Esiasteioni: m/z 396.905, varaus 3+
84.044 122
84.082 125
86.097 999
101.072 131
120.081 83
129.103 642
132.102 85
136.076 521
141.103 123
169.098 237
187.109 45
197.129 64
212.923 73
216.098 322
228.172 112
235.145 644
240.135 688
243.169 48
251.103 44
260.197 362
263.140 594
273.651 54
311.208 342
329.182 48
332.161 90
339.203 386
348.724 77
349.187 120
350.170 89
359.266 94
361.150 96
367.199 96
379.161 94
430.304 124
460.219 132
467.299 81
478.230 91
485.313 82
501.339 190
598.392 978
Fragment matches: 132.102 y1 +L, 260.197 y2 +K, 359.266 y3 +V, 430.304 y4 +A, 501.339 y5 +A, 598.392 y6 +P, 263.140 b2 +VY, 350.170 b3 +S, 478.230 b4 +Q, 243.169 y2-NH3, 332.161 b3-H2O, 460.219 b4-H2O, 235.145 a2, 141.103 int. PA-CO, 169.098 int. PA, 216.098 int. SQ, 228.172 int. VK, 240.135 int. PAA, 251.103 int. YS, 329.182 int. SQI, 339.203 int. QIP, 361.150 int. YSQ-H2O, 379.161 int. YSQ, 467.299 int. PAAVK, 84.044 Imm-Q-NH3, 84.082 Imm-K-NH3, 86.097 Imm-L/I, 101.072 Imm-Q, 136.076 Imm-Y
Call: VYSQIPAAVKL [0.99]
Mods: none
Formula: C56H93N13O15
Calculated monoisotopic mass: 1187.6914 Da
Intensity explained: 82%
Bonds covered: 9 of 10
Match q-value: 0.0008
Protein's organism: Homo sapiens
Precursor neutral mass: 1187.693 Da

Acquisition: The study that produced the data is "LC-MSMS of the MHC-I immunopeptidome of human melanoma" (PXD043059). The sample originates from Homo sapiens. Conditions of this sample: extract: MHC class I immunoprecipitated peptides. Protease digestion: not performed. Data were collected on orbitrap.